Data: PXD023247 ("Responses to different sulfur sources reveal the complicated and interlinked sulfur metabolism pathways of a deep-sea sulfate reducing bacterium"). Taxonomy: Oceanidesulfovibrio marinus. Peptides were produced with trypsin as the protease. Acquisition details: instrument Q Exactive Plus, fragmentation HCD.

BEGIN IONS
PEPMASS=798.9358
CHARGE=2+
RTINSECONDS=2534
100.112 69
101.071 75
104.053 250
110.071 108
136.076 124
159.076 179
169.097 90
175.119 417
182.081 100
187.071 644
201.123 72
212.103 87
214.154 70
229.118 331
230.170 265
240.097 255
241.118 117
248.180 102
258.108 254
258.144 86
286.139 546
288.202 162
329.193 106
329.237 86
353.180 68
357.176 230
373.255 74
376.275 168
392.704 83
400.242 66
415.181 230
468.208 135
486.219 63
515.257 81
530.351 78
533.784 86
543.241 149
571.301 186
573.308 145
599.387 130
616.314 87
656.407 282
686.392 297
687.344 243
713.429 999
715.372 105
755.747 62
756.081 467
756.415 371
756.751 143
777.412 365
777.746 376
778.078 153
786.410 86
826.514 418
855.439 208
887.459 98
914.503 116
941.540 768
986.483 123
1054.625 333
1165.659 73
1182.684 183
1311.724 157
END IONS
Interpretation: DAVEQIDIGGPTLLR [0.99]
Modified residues: none; Formula: C69H117N19O24; Precursor mass error: +3.2 ppm; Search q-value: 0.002; Protein's organism: Oceanidesulfovibrio marinus; Measured neutral mass: 1595.857 Da; Stretches of unproven order: D1-A2, P11-L13
Assigned peaks: imm. Q 101.07, a2 159.08, y1 175.12, b2 187.07, internal VE-CO 201.12, internal GGP 212.10, internal VE 229.12, internal EQ-H2O 240.10, internal EQ 258.11, a3 258.14, b3 286.14, y2 288.20, internal VEQ 357.18, b4 415.18, internal EQID 486.22, b5 543.24, y5 599.39, y6 656.41, y7 713.43, y8 826.51, y9 941.54, y10 1054.63, y11-NH3 1165.66, y11 1182.68, y12 1311.72